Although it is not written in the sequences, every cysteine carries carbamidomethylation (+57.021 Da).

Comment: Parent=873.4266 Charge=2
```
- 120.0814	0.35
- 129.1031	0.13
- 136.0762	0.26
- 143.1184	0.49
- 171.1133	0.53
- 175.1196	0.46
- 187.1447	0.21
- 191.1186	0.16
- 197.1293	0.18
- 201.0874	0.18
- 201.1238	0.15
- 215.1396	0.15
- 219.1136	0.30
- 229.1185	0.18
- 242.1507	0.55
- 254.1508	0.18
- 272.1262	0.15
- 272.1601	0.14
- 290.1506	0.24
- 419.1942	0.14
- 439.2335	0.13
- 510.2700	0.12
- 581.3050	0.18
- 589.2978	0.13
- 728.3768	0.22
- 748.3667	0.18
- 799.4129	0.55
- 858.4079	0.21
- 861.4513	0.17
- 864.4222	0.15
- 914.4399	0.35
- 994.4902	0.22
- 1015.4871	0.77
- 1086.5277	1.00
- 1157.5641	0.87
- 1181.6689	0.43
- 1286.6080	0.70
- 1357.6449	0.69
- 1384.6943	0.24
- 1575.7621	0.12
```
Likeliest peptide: AVAFAEAATDAFAAYTR (0.99)
PTMs: none; Formula: C79H116N20O25; Theoretical neutral mass: 1744.8420 Da; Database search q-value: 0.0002; From protein: Serine hydroxymethyltransferase (glyA2, A0ABY3YZ39); Residues: 304-320; Taxon: Streptomyces rimosus; Residues whose order the peaks leave open: A1-V2, Y15-T16
Identified fragments:
ion	m/z
F immonium	120.0814
Y immonium	136.0762
a2	143.1184
b2	171.1133
y1	175.1196
int(AF-CO)	191.1186
int(AE)	201.0874
int(AF)	219.1136
b3	242.1507
int(AEA)	272.1262
int(AFA)	290.1506
int(AFAE)	419.1942
y3	439.2335
y4	510.2700
y5	581.3050
b6	589.2978
y6	728.3768
y7	799.4129
precursor-H2O 2+	864.4222
y8	914.4399
y9	1015.4871
y10	1086.5277
y11	1157.5641
y12	1286.6080
y13	1357.6449
y15	1575.7621

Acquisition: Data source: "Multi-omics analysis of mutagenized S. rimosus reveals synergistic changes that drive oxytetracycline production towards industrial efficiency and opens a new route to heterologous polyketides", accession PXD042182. Sample species: Streptomyces rimosus subsp. rimosus. Sample details: material: cells. Proteolysis: trypsin. Mass spectrometer: Q Exactive HF. These are deconvoluted peaks, so an ion of higher charge, the precursor included, can appear at its 1+ m/z.